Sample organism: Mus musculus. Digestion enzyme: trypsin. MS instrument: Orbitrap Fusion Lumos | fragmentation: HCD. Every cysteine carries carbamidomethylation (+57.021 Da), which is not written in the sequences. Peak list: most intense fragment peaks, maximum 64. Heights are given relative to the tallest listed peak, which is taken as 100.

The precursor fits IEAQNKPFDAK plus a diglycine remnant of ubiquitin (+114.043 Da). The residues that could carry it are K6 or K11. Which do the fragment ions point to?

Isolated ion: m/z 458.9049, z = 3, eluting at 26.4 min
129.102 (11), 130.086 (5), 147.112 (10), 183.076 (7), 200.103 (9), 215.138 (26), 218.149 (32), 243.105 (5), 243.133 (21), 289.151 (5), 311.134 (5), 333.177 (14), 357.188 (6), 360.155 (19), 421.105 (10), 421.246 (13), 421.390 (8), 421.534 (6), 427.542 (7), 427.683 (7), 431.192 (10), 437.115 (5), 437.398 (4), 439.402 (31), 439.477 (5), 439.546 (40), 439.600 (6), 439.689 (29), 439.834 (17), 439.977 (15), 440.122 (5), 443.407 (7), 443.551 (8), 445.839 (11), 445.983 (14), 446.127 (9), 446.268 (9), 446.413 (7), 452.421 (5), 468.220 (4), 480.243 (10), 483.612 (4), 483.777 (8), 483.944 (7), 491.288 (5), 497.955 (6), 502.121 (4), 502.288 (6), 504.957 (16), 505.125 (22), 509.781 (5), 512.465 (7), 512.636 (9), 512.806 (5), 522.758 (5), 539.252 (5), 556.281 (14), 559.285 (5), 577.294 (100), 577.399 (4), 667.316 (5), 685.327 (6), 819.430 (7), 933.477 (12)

K6 accounts for y2 at 218.149, y3 at 333.177 and y5 at 577.294, which K11 cannot do. IEAQNK[GG]PFDAK, with K6 as the site.

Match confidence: 99%
Matched peaks:
m/z 129.102: y1-H2O
m/z 130.086: y1-NH3
m/z 147.112: y1
m/z 215.138: a2
m/z 218.149: y2
m/z 243.133: b2
m/z 289.151: y5²⁺
m/z 333.177: y3
m/z 360.155: int. PFD
m/z 431.192: int. PFDA
m/z 480.243: y4
m/z 522.758: y8-NH3²⁺
m/z 556.281: int. AQNK[GG]
m/z 559.285: y5-H2O
m/z 577.294: y5
m/z 819.430: y6
m/z 933.477: y7